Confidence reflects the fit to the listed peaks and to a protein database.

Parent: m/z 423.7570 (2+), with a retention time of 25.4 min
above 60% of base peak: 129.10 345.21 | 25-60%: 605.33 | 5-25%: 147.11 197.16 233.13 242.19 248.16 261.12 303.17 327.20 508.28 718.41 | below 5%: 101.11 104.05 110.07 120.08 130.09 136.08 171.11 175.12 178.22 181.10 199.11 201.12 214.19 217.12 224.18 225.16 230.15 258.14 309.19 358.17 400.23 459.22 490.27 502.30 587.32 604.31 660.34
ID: KIPYPTK - 99%
Formula: C41H67N9O10
Bonds covered: 6 of 6
From protein: Very-long-chain enoyl-CoA reductase (TECR, Q9NZ01)
Residues: 227-233
Protein's organism: Homo sapiens
Order not fixed by the main ion series: none
Interpreted peaks:
147.11 y1
248.16 y2
345.21 y3
508.28 y4
605.33 y5
303.17 y5²⁺
718.41 y6
242.19 b2
502.30 b4
129.10 y1-H2O
130.09 y1-NH3
230.15 y2-H2O
327.20 y3-H2O
490.27 y4-H2O
587.32 y5-H2O
224.18 b2-H2O
225.16 b2-NH3
101.11 a1
214.19 a2
171.11 internal PT-CO
181.10 internal PT-H2O
199.11 internal PT
233.13 internal PY-CO
261.12 internal PY
358.17 internal PYP
459.22 internal PYPT
136.08 Y immonium

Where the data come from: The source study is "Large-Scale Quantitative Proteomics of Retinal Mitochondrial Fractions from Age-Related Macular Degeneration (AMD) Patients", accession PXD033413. The sample comes from Homo sapiens. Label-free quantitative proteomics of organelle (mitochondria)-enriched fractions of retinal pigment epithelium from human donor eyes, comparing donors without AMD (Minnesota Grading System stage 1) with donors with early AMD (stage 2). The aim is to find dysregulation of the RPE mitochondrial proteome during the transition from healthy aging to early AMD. Conditions of this sample: material: retinal pigment epithelium, organelle-enriched fraction; clinical group: early AMD (Minnesota Grading System stage 2). Protease for the digest: trypsin. The measurements were made on Orbitrap Fusion Lumos.